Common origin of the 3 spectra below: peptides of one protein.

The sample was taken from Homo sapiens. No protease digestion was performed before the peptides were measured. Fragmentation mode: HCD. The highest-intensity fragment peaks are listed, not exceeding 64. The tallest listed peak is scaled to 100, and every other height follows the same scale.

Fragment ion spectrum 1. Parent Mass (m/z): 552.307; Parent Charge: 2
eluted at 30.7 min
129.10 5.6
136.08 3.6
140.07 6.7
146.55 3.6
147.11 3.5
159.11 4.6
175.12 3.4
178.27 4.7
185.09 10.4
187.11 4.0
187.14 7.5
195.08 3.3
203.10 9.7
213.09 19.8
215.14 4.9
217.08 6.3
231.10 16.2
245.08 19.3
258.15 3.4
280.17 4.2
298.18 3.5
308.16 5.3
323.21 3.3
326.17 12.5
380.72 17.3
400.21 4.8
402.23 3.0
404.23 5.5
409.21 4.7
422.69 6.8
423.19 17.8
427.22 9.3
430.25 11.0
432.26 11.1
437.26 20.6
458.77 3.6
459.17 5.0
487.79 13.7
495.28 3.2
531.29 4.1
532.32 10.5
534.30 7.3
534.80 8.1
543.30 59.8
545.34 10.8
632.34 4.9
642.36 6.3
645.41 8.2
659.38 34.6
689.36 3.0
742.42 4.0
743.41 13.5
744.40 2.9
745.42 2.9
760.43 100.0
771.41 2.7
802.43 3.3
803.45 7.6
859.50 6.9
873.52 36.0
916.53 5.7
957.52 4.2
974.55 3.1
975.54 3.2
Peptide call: ETITNIREK
Assignment confidence: secure, 99%
Alternative assignments: none in contention
Marked peaks: y1-H2O = 129.10, y1 = 147.11, TI-CO internal = 187.14, a2 = 203.10, b2-H2O = 213.09, TI internal = 215.14, b2 = 231.10, y2-H2O = 258.15, b3-H2O = 326.17, y6(2+) = 380.72, b4-H2O = 427.22, y3 = 432.26, y7(2+) = 437.26, y8(2+) = 487.79, p-H2O(2+) = 543.30, y4 = 545.34, y5-NH3 = 642.36, y5 = 659.38, y6-H2O = 742.42, y6-NH3 = 743.41, y6 = 760.43, y7 = 873.52, y8 = 974.55

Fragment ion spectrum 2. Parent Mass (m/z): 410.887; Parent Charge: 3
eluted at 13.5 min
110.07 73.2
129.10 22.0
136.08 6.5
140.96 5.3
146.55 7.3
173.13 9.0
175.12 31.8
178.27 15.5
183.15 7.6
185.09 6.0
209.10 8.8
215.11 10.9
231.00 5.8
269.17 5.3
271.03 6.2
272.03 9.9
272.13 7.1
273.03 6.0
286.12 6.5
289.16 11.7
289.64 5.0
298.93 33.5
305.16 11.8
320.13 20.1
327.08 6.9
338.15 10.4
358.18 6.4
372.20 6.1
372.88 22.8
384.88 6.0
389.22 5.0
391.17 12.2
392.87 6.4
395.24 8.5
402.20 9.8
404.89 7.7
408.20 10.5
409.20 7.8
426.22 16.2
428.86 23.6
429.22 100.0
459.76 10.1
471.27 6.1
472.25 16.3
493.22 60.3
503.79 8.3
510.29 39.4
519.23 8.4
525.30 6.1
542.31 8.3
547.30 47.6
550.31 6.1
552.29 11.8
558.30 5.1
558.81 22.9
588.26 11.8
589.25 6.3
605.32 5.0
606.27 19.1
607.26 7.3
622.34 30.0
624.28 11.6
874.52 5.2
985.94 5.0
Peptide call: HSIRDPVHNR
Assignment confidence: secure, 99%
Alternative assignments: none in contention
Marked peaks: imm. H = 110.07, y1 = 175.12, y2-NH3 = 272.13, y2 = 289.16, b5(2+) = 305.16, p-H2O(3+) = 404.89, y3-NH3 = 409.20, y3 = 426.22, SIRD internal = 472.25, y8(2+) = 503.79, y4 = 525.30, y9(2+) = 547.30, y5-NH3 = 605.32, y5 = 622.34

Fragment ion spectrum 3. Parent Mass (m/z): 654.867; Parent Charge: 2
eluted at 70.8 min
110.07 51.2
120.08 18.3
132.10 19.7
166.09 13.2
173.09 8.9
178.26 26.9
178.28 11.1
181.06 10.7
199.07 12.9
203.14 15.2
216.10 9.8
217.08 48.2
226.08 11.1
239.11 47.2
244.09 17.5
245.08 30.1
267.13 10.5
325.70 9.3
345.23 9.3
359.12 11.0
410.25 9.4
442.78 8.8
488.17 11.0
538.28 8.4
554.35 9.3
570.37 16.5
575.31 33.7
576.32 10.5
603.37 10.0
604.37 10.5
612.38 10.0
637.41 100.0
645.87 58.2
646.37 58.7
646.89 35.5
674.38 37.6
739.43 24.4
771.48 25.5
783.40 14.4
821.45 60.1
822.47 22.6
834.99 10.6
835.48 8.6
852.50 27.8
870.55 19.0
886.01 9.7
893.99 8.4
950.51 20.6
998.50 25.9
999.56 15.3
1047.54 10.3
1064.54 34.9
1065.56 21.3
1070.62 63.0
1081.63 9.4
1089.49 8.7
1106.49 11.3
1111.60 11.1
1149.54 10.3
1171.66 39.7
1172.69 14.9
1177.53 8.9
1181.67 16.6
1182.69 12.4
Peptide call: HTAEVLLAEIGR
Assignment confidence: secure, 99%
Alternative assignments: none in contention
Marked peaks: imm. H = 110.07, b2 = 239.11, y3 = 345.23, p-H2O(2+) = 645.87, p-H2O(2+) isotope = 646.37, y7 = 771.48, b8 = 835.48, y8 = 870.55, y10 = 1070.62, y11 = 1171.66

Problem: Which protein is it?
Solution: Anaphase-promoting complex subunit 1 (ANAPC1, Q9H1A4).